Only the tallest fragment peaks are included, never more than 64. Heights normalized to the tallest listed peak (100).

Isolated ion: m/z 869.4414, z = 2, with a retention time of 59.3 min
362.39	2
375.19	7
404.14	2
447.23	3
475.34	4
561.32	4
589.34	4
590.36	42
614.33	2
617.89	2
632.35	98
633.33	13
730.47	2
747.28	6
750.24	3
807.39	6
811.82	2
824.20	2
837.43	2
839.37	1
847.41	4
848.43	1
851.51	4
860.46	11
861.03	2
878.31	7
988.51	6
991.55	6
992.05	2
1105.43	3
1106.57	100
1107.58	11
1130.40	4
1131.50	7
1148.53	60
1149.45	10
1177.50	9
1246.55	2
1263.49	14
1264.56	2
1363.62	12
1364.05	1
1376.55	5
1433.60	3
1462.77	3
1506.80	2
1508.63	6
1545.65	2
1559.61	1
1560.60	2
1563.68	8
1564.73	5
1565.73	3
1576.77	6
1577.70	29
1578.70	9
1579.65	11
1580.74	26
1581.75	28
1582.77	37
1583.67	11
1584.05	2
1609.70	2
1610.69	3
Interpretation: (tmtpro)-GLDC(cam)GALDAGEVTR [99%]
PTMs: a TMTpro tag on the N-terminus and carbamidomethylation on C4
Monoisotopic mass: 1736.8688 Da
Explained intensity: 68%
From protein: Uncharacterized protein (KY5_0894c, A0A291Q2S6)
Residues: 392-405
Labelled peaks: {"y3": 375.19, "a2": 447.23, "b2": 475.34, "y5": 561.32, "b3": 590.36, "y6-H2O": 614.33, "y6": 632.35, "y6 iso1": 633.33, "y7": 747.28, "b4": 750.24, "b5": 807.39, "y8 or b6-H2O": 860.46, "b6": 878.31, "y10": 988.51, "b7": 991.55, "b8": 1106.57, "b8 iso1": 1107.58, "y11-NH3": 1131.50, "y11": 1148.53, "y11 iso1": 1149.45, "b9": 1177.50, "y12-NH3": 1246.55, "y12": 1263.49, "y12 iso1": 1264.56, "b11": 1363.62, "y13": 1376.55, "b12": 1462.77, "b13": 1563.68, "b13 iso1": 1564.73}

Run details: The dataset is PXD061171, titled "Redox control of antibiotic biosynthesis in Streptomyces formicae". The sample derives from Streptomyces formicae. Experimental condition: material: whole-cell biomass; medium: SFM agar; time: 5 days growth. Digestion protease: trypsin. Instrument: Orbitrap Eclipse; fragmentation: CID. Fragment m/z values are accurate only to about 0.5.